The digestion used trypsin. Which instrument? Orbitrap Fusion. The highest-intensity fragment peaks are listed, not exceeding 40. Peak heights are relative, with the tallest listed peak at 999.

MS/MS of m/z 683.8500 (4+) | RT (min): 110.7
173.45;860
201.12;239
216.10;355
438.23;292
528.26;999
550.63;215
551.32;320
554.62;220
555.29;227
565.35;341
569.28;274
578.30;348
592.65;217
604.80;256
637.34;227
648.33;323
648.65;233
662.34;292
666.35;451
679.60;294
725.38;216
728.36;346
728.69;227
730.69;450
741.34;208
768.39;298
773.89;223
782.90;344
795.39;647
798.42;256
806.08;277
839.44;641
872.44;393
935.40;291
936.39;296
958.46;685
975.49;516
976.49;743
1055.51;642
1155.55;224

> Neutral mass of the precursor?
Applying (m/z − 1.00728) × 4 yields 2731.371 Da.

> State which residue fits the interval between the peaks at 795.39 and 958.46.
The spacing of 163.07 matches tyrosine (Y), whose residue mass is 163.06.

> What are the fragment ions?
528.26 y9^2+, 958.46 y8, 795.39 y7, 1055.51 y9, 839.44 b16^2+, 666.35 y6, 216.10 b3, 578.30 y15^3+, 782.90 b15^2+, 648.33 y6-H2O, 551.32 y5, 679.60 p-NH3^4+, 438.23 y4, 569.28 b11^2+, 798.42 y14^2+, 604.80 b12^2+, 201.12 y2-NH3, 773.89 b15-H2O^2+, 725.38 b14^2+

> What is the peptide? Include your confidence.
SGAVKIEDAEHALKDLPYEDLGYAK
Assignment confidence: firm
Alternative assignments: none

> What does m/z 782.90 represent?
The identity of the m/z 782.90 peak is b15^2+: the first 15 residues (SGAVKIEDAEHALKD), charge 2+.

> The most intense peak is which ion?
The peak at m/z 528.26 is y9^2+: the last 9 residues (PYEDLGYAK), charge 2+.

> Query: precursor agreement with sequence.
The error is +0.2 ppm, given a calculated m/z of 683.8499.